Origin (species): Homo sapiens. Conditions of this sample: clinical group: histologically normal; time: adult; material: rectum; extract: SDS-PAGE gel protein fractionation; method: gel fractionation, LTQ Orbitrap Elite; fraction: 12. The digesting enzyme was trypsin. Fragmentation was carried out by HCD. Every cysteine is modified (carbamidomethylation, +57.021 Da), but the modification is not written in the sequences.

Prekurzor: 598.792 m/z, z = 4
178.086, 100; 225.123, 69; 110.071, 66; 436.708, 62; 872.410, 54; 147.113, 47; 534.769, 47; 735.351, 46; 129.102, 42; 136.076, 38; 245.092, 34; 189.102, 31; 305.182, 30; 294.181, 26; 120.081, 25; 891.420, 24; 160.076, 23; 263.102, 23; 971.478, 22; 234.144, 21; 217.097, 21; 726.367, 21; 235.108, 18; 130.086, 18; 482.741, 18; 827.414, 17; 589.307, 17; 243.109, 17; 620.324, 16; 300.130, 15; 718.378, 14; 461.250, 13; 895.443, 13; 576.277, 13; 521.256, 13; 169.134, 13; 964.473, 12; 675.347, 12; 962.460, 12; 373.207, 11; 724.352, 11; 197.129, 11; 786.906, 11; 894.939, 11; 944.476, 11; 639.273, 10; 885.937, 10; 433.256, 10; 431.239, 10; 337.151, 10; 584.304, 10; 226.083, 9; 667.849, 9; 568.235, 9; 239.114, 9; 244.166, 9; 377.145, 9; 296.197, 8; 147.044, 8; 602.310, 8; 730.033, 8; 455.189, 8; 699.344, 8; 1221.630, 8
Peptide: [Acetyl]-YGNQVSEHTLGTVHTHSAHFK
Confidence: high, 99%
Modified residues: acetylation on the N-terminus | Elemental formula: C105H154N32O33 | Calculated mass: 2391.1356 Da | Intensity explained: 50% | Protein's organism: Homo sapiens | Measured neutral mass: 2391.139 Da | Order not fixed by the main ion series: Y1-G2, S6-E7, L10-V13, S17-A18
Fragment assignments: 178.086 a1 | 110.071 imm. H | 147.113 y1 | 129.102 y1-H2O | 136.076 imm. Y | 245.092 b2-H2O | 294.181 y2 | 120.081 imm. F | 263.102 b2 | 726.367 y6 | 235.108 a2 | 130.086 y1-NH3 | 482.741 y8^2 | 827.414 y7 | 589.307 y5 | 243.109 internal NQ | 300.130 internal GNQ | 718.378 y13^2 | 895.443 y16^2 isotope | 964.473 y8 | 373.207 internal TLGT | 786.906 y14^2 | 894.939 y16^2 | 944.476 y17^2 | 885.937 y16-H2O^2 | 431.239 y3 | 667.849 y12^2 | 239.114 internal HT | 377.145 b3 | 455.189 internal SEHT